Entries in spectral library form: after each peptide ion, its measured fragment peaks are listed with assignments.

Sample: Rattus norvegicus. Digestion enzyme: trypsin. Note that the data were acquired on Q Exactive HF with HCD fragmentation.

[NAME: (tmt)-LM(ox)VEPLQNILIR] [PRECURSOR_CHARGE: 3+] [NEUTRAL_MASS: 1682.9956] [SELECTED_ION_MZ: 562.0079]
    x=101.071 y=209 (immonium Q)
    x=102.056 y=752 (immonium E)
    x=120.081 y=234
    x=136.076 y=168
    x=175.119 y=516 (y1)
    x=183.149 y=449 (PL-CO internal)
    x=199.652 y=146
    x=211.145 y=157 (PL internal)
    x=217.477 y=181
    x=227.103 y=144 (EP internal)
    x=230.171 y=467 (cleaved tag)
    x=245.649 y=310
    x=288.202 y=171 (y2)
    x=339.204 y=146 (PLQ internal)
    x=343.255 y=380 (b1)
    x=376.276 y=841
    x=401.288 y=345 (y3)
    x=433.298 y=388
    x=442.322 y=127
    x=447.313 y=714
    x=489.357 y=133
    x=490.290 y=951 (b2)
    x=505.320 y=125
    x=514.371 y=188 (y4)
    x=525.360 y=127 (b3-CH4SO)
    x=529.806 y=854
    x=534.315 y=165
    x=544.335 y=166
    x=566.348 y=157
    x=589.358 y=858 (b3)
    x=628.415 y=636 (y5)
    x=654.405 y=671 (b4-CH4SO)
    x=690.405 y=317 (a4)
    x=718.402 y=1000 (b4)
    x=739.452 y=236 (y6-NH3)
    x=756.474 y=846 (y6)
    x=767.492 y=364
    x=869.559 y=235 (y7)
    x=880.569 y=230
    x=966.612 y=941 (y8)
//
Estimated probability: 99%

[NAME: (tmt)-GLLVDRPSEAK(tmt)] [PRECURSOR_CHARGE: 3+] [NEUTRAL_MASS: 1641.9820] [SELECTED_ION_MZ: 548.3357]
    x=110.072 y=71
    x=112.087 y=65 (immonium R-NH3)
    x=216.922 y=235
    x=216.958 y=93
    x=216.990 y=69
    x=217.019 y=59
    x=217.025 y=58
    x=217.048 y=213
    x=217.070 y=219
    x=230.170 y=379 (cleaved tag)
    x=255.109 y=141
    x=304.298 y=87
    x=376.275 y=180 (y1)
    x=380.721 y=64 (y5^2)
    x=400.276 y=159 (b2)
    x=428.285 y=150
    x=442.283 y=419 (b6^2)
    x=447.315 y=306 (y2)
    x=450.260 y=83 (y6-NH3^2)
    x=458.775 y=538 (y6^2)
    x=513.360 y=276 (b3)
    x=542.333 y=58 (prec-H2O^3)
    x=576.355 y=137 (y3)
    x=598.851 y=91 (b9^2)
    x=612.430 y=220 (b4)
    x=622.369 y=67 (y9^2)
    x=643.370 y=140
    x=663.390 y=164 (y4)
    x=707.414 y=130
    x=727.457 y=416 (b5)
    x=734.419 y=92
    x=734.922 y=125
    x=742.422 y=64
    x=742.937 y=375
    x=743.438 y=892
    x=743.786 y=63
    x=743.938 y=1000
    x=760.441 y=598 (y5)
    x=866.531 y=162 (b6-NH3)
    x=1328.718 y=102
//
Estimated probability: 99%

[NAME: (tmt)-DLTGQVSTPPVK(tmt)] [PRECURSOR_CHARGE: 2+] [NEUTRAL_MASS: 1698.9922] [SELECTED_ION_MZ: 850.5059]
    x=230.170 y=275 (cleaved tag)
    x=248.181 y=37
    x=329.241 y=26
    x=345.198 y=208 (b1)
    x=376.276 y=332 (y1)
    x=430.287 y=43 (a2)
    x=458.282 y=146 (b2)
    x=559.329 y=152 (b3)
    x=572.400 y=108 (y3)
    x=616.353 y=76 (b4)
    x=668.454 y=43
    x=669.451 y=1000 (y4)
    x=716.414 y=72 (a5)
    x=744.410 y=279 (b5)
    x=752.462 y=24
    x=770.499 y=131 (y5)
    x=815.483 y=48 (a6)
    x=817.977 y=195
    x=818.461 y=577
    x=828.491 y=120
    x=832.499 y=35
    x=841.498 y=145 (prec-H2O^2)
    x=841.997 y=183 (prec-NH3^2)
    x=843.478 y=255 (b6)
    x=857.531 y=208 (y6)
    x=912.503 y=36 (b7-H2O)
    x=930.511 y=157 (b7)
    x=956.599 y=101 (y7)
    x=987.537 y=49
    x=1003.570 y=47 (a8)
    x=1013.548 y=175 (b8-H2O)
    x=1031.559 y=309 (b8)
    x=1141.679 y=76 (y9)
    x=1242.729 y=63 (y10)
    x=1324.731 y=48 (b11)
    x=1355.809 y=31 (y11)
    x=1470.830 y=32
    x=1478.764 y=30
    x=1541.883 y=46
    x=1542.876 y=124
//
Estimated probability: 99%

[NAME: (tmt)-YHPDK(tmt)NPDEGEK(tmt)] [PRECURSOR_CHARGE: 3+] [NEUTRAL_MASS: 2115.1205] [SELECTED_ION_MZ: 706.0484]
    x=110.072 y=145 (immonium H)
    x=175.118 y=166
    x=218.456 y=90
    x=230.170 y=711 (cleaved tag)
    x=248.181 y=98
    x=258.157 y=137
    x=365.237 y=183 (a1)
    x=376.276 y=212 (y1)
    x=393.233 y=522 (b1)
    x=502.297 y=181 (a2)
    x=530.292 y=671 (b2)
    x=550.318 y=195 (b5^2)
    x=562.343 y=251 (y3)
    x=575.307 y=152 (y11^3)
    x=586.365 y=228
    x=598.860 y=121
    x=607.362 y=863
    x=616.380 y=343
    x=647.849 y=123
    x=656.362 y=944
    x=665.367 y=147
    x=684.357 y=170
    x=687.390 y=127
    x=687.886 y=719 (y8^2)
    x=691.386 y=614 (y4)
    x=696.849 y=85
    x=700.047 y=100 (prec-H2O^3)
    x=700.375 y=267 (prec-NH3^3)
    x=713.381 y=573 (b8^2)
    x=742.374 y=467 (b4)
    x=777.901 y=116 (b9^2)
    x=793.926 y=1000 (y10^2)
    x=862.456 y=304 (y11^2)
    x=870.932 y=116 (b11^2)
    x=903.465 y=400 (y6)
    x=943.989 y=214
    x=971.487 y=94
    x=971.992 y=153
    x=979.507 y=299
    x=980.008 y=865
//
Estimated probability: 99%

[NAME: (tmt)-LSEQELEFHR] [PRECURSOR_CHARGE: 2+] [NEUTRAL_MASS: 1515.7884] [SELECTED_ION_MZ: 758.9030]
    x=110.072 y=297 (immonium H)
    x=175.119 y=912 (y1)
    x=230.171 y=1000 (cleaved tag)
    x=248.182 y=91
    x=295.152 y=100 (y2-NH3)
    x=312.179 y=156 (y2)
    x=315.260 y=212 (a1)
    x=343.255 y=400 (b1)
    x=376.276 y=461
    x=430.287 y=90 (b2)
    x=447.313 y=127
    x=459.246 y=340 (y3)
    x=489.357 y=121
    x=559.333 y=167 (b3)
    x=618.402 y=102
    x=622.353 y=272
    x=687.391 y=133 (b4)
    x=701.373 y=252 (y5)
    x=705.408 y=174
    x=726.399 y=270
    x=727.855 y=230
    x=728.884 y=248
    x=749.900 y=322 (prec-H2O^2)
    x=750.393 y=602 (prec-NH3^2)
    x=781.466 y=125
    x=816.437 y=294 (b5)
    x=832.479 y=110
    x=852.500 y=101
    x=929.522 y=165 (b6)
    x=944.491 y=144
    x=958.475 y=163 (y7)
    x=1058.556 y=400 (b7)
    x=1166.601 y=95
    x=1174.551 y=386 (y9)
    x=1205.621 y=259 (b8)
    x=1287.640 y=113
    x=1342.677 y=169 (b9)
    x=1358.672 y=318
    x=1359.675 y=517
    x=1360.678 y=590
//
Estimated probability: 99%